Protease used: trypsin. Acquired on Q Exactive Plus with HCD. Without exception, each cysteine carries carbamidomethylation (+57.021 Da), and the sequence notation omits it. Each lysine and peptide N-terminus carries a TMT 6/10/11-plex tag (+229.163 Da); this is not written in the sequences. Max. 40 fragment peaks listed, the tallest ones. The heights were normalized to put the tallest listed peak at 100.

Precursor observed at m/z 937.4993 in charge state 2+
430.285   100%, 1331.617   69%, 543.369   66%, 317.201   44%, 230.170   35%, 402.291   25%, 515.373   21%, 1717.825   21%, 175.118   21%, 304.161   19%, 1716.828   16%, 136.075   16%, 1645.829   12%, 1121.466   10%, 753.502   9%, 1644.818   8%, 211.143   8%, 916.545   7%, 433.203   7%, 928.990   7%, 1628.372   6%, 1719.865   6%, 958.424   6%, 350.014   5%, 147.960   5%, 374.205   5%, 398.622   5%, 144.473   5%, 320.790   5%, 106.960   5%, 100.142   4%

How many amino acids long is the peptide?
It contains 13 residues.

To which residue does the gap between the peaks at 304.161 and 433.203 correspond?
Gap: 129.042 | Match: glutamate (E) | Residue mass: 129.043

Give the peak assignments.
136.075 = Y immonium; 175.118 = y1; 211.143 = internal IP; 230.170 = whole tag; 304.161 = y2; 317.201 = b1; 374.205 = internal PLY; 402.291 = a2; 430.285 = b2; 433.203 = y3; 515.373 = a3; 543.369 = b3; 753.502 = b5; 928.990 = prec-NH3++; 958.424 = y7; 1331.617 = y10

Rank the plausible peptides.
SLIPLYQSFYEER
Est. probability: 0.99

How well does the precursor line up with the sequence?
Compared with the calculated m/z (937.4985), the error amounts to +0.8 ppm.

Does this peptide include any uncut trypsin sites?
No missed sites.

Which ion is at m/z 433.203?
What appears at m/z 433.203 is y3, namely the last 3 residues (EER), charge 1+.

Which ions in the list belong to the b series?
b1, b2, b3 and b5.